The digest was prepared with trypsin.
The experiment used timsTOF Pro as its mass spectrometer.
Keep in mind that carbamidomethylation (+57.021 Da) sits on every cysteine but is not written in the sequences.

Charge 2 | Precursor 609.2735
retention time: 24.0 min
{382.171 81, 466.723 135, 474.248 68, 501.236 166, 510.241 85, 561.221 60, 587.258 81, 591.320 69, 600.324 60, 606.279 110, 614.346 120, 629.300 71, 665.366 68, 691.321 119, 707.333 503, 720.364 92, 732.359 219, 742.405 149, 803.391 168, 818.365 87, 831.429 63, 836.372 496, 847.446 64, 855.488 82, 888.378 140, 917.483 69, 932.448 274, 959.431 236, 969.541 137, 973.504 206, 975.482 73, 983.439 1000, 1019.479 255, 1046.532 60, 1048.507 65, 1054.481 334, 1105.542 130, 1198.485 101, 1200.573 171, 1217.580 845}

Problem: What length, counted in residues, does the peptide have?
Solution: Peptide length = 10 residues.

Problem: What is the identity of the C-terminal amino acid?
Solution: K, lysine.

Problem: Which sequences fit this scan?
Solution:
#1 YAFETSGEWK | confident, 99%

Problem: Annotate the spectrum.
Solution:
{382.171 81 b(3), 466.723 135 n/a, 474.248 68 n/a, 501.236 166 y(4)-H2O, 510.241 85 n/a, 561.221 60 n/a, 587.258 81 n/a, 591.320 69 n/a, 600.324 60 n/a, 606.279 110 y(5), 614.346 120 n/a, 629.300 71 n/a, 665.366 68 n/a, 691.321 119 n/a, 707.333 503 y(6), 720.364 92 n/a, 732.359 219 n/a, 742.405 149 n/a, 803.391 168 n/a, 818.365 87 y(7)-H2O, 831.429 63 n/a, 836.372 496 y(7), 847.446 64 n/a, 855.488 82 n/a, 888.378 140 n/a, 917.483 69 n/a, 932.448 274 n/a, 959.431 236 n/a, 969.541 137 n/a, 973.504 206 n/a, 975.482 73 n/a, 983.439 1000 y(8), 1019.479 255 n/a, 1046.532 60 n/a, 1048.507 65 n/a, 1054.481 334 y(9), 1105.542 130 n/a, 1198.485 101 n/a, 1200.573 171 n/a, 1217.580 845 n/a}